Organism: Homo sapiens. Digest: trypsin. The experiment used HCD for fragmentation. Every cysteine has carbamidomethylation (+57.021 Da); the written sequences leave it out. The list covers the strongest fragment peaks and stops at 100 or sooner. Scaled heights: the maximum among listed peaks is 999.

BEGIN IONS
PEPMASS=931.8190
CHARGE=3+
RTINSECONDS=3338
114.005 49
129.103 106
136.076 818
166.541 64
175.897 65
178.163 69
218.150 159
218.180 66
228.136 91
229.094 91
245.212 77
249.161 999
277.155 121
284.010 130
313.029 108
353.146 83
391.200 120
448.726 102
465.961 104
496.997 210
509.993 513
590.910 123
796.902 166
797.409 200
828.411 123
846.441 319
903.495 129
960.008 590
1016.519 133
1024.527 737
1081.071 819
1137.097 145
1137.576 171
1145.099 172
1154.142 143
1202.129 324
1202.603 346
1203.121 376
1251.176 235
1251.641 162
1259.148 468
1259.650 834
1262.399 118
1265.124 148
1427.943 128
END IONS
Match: YINNQLENLVQEYRAAQAQLSEAK, 0.90
Modified residues: none
Calculated monoisotopic mass: 2792.4093 Da
Precursor mass error: +9.2 ppm
Share of listed intensity explained: 63%
Measured neutral mass: 2792.435 Da
Order taken from the database: Y1-I2, L6-E7, N8-L9, Q11-Q17, A18-E22, A23-K24
Labelled peaks: {"y2 +AK": 218.150, "y14++": 796.902, "y15++ +V": 846.441, "y17++ +NL": 960.008, "y19++ +LE": 1081.071, "y20++ +Q": 1145.099, "y21++ +N": 1202.129, "y22++ +N": 1259.148, "b2 +YI": 277.155, "b3 +N": 391.200, "b17++": 1024.527, "y1-H2O": 129.103, "a2": 249.161, "internal-IN": 228.136, "internal-NN": 229.094, "Y immonium": 136.076, "y14++ isotope": 797.409, "y22++ isotope": 1259.650}